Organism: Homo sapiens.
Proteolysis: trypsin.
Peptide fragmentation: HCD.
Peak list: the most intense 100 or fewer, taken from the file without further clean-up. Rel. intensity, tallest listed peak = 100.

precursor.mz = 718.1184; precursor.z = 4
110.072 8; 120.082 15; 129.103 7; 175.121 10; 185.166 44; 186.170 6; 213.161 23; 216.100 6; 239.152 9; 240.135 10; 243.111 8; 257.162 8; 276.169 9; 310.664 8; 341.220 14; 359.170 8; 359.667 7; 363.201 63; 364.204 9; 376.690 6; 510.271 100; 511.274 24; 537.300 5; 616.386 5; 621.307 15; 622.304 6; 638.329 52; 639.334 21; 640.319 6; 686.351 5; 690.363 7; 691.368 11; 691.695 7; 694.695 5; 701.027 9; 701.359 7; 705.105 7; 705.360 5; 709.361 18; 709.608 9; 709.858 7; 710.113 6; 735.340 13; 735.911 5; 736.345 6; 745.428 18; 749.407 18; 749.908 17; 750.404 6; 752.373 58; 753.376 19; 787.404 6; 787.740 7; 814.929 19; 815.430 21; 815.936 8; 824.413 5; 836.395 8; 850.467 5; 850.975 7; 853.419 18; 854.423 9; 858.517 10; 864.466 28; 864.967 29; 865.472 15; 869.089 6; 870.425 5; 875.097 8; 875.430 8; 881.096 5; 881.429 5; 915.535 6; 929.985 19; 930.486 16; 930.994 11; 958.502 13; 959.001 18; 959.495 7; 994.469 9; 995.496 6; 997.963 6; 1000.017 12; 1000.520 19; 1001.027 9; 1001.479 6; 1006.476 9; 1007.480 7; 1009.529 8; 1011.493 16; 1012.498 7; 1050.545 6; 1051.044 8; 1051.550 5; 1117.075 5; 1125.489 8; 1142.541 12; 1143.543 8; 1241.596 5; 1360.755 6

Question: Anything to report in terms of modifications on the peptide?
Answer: None to report.

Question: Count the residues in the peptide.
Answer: Length: 26 residues.

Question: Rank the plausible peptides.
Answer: LVQKFELGSSSIAHMVMGTTNQFSTR (high, 99%)

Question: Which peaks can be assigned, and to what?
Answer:
175.12,y1
276.17,y2
363.20,y3
510.27,y4
638.33,y5
752.37,y6
376.69,y6^2+
853.42,y7
1011.49,y9
1142.54,y10
1241.60,y11
621.31,y11^2+
1006.48,y19^2+
213.16,b2
341.22,b3
616.39,b5
745.43,b6
858.52,b7
915.54,b8
1360.76,b13
749.41,b14^2+
814.93,b15^2+
864.47,b16^2+
929.99,b17^2+
958.50,b18^2+
787.40,b22^3+
310.66,y5-H2O^2+
735.34,y6-NH3
836.40,y7-NH3
994.47,y9-NH3
997.96,y19-NH3^2+
1000.02,b19-H2O^2+
1000.52,b19-NH3^2+
1050.55,b20-H2O^2+
185.17,a2
216.10,int TN
243.11,int NQ
257.16,int QK
110.07,imm(H)
120.08,imm(F)
186.17,a2 13C
364.20,y3 13C
511.27,y4 13C
639.33,y5 13C
736.35,y6-NH3 13C
749.91,b14^2+ 13C
750.40,b14^2+ 13C2
753.38,y6 13C
787.74,b22^3+ 13C
815.43,b15^2+ 13C
815.94,b15^2+ 13C2
854.42,y7 13C
864.97,b16^2+ 13C
865.47,b16^2+ 13C2
930.49,b17^2+ 13C
930.99,b17^2+ 13C2
959.00,b18^2+ 13C
959.50,b18^2+ 13C2
1001.03,b19-NH3^2+ 13C
1012.50,y9 13C
1051.04,b20-H2O^2+ 13C
1051.55,b20-H2O^2+ 13C2
1143.54,y10 13C

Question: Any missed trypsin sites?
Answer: n = 1; after K4.

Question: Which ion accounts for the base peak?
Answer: Peak m/z 510.271 -> y4: the last 4 residues (FSTR), charge 1+.

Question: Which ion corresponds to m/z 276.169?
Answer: The annotation at m/z 276.169 is y2, which stands for the last 2 residues (TR), charge 1+.

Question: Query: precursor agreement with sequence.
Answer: The m/z should be 718.1138 in theory, so the error is +6.4 ppm.